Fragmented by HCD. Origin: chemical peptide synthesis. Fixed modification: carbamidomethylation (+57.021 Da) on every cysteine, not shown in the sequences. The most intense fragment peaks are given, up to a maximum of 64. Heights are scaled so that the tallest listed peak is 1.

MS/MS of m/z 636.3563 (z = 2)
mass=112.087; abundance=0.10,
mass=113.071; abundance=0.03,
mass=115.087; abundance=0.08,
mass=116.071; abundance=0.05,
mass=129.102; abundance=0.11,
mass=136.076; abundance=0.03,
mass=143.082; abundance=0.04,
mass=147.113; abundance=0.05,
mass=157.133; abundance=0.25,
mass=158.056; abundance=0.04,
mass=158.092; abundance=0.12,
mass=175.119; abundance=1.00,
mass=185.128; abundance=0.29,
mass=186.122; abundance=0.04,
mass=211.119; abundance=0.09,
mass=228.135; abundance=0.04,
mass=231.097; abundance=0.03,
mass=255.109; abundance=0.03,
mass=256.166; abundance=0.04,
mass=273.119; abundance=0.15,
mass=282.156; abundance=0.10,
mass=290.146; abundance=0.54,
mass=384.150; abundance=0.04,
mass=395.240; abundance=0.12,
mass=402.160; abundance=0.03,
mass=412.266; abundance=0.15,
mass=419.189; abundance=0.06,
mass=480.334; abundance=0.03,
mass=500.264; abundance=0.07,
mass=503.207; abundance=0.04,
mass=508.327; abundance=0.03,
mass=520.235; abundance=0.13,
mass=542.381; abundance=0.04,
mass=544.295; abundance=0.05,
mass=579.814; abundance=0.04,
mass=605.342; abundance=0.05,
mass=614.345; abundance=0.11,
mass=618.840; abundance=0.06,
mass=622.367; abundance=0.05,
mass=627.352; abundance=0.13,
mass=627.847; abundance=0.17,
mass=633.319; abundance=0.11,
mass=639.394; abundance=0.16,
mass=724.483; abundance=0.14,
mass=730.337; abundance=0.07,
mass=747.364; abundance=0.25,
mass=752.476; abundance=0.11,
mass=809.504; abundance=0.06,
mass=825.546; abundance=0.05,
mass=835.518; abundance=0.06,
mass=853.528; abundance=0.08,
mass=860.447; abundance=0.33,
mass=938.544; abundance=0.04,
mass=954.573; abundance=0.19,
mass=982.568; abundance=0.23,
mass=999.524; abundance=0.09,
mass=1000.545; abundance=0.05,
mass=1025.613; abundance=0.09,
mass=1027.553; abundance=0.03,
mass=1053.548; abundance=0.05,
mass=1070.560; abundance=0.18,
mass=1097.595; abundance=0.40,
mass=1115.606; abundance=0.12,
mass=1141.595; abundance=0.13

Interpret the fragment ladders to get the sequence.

Taking the precursor at m/z 636.3563 with its charge of 2+, we get a neutral mass of 1270.698 Da.

y-ion ladder, read starting at the C-terminus, from H2O plus a proton (19.018):
y1 175.119: +156.101 = R
y2 290.146: +115.027 = D
y3 419.189: +129.043 = E
y4 520.235: +101.046 = T
y5 633.319: +113.084 = L/I
y6 747.364: +114.045 = N
y7 860.447: +113.083 = L/I
Last y -> MH+ (whole peptide): 411.26 = a gap that this step does not resolve

Beginning at a proton (1.007), read the b ions from the N-terminus:
b2 185.128: +184.121 = a gap consistent with A + L/I
b3 256.166: +71.038 = A
b4 412.266: +156.100 = R
b6 639.394: +227.128 = a gap consistent with A + R, or L/I + N, or Q + V
b7 752.476: +113.082 = L/I
b8 853.528: +101.052 = T
b9 982.568: +129.040 = E
b10 1097.595: +115.027 = D
End of the b ladder to MH+ - H2O: 156.10 = R

Reading, N- to C-terminus: {184.121}ARLNLTEDR (unresolved stretches are given as masses). L stands for leucine or isoleucine, which have the same mass.

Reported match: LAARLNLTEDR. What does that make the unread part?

184.121 Da is LA, whose residues add up to 184.121.
Whole peptide: calculated 1270.699 Da, measured 1270.698.

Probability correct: 99%
Peak labels: [(175.119, "y1+"), (290.146, "y2+"), (419.189, "y3+"), (520.235, "y4+"), (633.319, "y5+"), (747.364, "y6+"), (860.447, "y7+"), (544.295, "y9++"), (579.814, "y10++"), (185.128, "b2+"), (256.166, "b3+"), (412.266, "b4+"), (639.394, "b6+"), (752.476, "b7+"), (853.528, "b8+"), (982.568, "b9+"), (1097.595, "b10+"), (158.092, "y1-NH3+"), (273.119, "y2-NH3+"), (402.160, "y3-NH3+"), (503.207, "y4-NH3+"), (730.337, "y6-NH3+"), (999.524, "y8-NH3+"), (500.264, "y8-NH3++"), (1070.560, "y9-NH3+"), (1141.595, "y10-NH3+"), (395.240, "b4-NH3+"), (508.327, "b5-NH3+"), (622.367, "b6-NH3+"), (835.518, "b8-H2O+"), (157.133, "a2+"), (724.483, "a7+"), (954.573, "a9+"), (627.352, "parent-H2O++"), (627.847, "parent-NH3++"), (115.087, "internal AA-CO"), (143.082, "internal AA"), (228.135, "internal LN"), (231.097, "internal TE"), (112.087, "Imm-R-NH3")]